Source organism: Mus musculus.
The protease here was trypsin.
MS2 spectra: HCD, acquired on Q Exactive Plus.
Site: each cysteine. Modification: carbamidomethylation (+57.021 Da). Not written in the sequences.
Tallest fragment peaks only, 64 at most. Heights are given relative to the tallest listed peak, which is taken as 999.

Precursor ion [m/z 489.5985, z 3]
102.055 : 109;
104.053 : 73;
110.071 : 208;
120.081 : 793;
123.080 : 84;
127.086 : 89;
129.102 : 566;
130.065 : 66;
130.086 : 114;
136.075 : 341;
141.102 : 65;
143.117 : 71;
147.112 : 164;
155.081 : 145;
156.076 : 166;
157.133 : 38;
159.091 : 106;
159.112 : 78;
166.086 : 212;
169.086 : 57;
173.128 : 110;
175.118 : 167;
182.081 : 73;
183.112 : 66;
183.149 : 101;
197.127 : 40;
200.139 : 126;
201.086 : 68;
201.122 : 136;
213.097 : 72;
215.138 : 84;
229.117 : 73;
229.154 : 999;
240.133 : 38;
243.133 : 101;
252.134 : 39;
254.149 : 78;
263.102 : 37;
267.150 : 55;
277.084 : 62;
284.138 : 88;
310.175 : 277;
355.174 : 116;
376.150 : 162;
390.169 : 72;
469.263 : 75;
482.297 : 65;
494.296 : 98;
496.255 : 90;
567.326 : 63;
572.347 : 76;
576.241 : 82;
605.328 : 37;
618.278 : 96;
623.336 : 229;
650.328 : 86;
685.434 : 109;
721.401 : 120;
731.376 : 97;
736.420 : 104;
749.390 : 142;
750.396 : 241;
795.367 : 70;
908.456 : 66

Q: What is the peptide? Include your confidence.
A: VEM[Oxidation]LEIIEAIYK
Certainty: 99%

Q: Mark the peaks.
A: 129.102 -> y1-H2O | 136.075 -> imm Y | 310.175 -> y2 | 623.336 -> y5 | 147.112 -> y1 | 376.150 -> b3 | 201.122 -> a2 | 130.086 -> y1-NH3 | 102.055 -> imm E | 736.420 -> y6 | 494.296 -> y4 | 618.278 -> b5 | 229.117 -> b2 | 104.053 -> imm M | 390.169 -> int. EM[Oxidation]L | 605.328 -> y5-H2O

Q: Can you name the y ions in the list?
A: y1, y2, y4, y5 and y6.

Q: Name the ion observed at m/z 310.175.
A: For m/z 310.175, the assignment is y2: the last 2 residues (YK), charge 1+.

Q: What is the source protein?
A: Visinin-like protein 1 (Vsnl1, P62761), residues 119 to 130.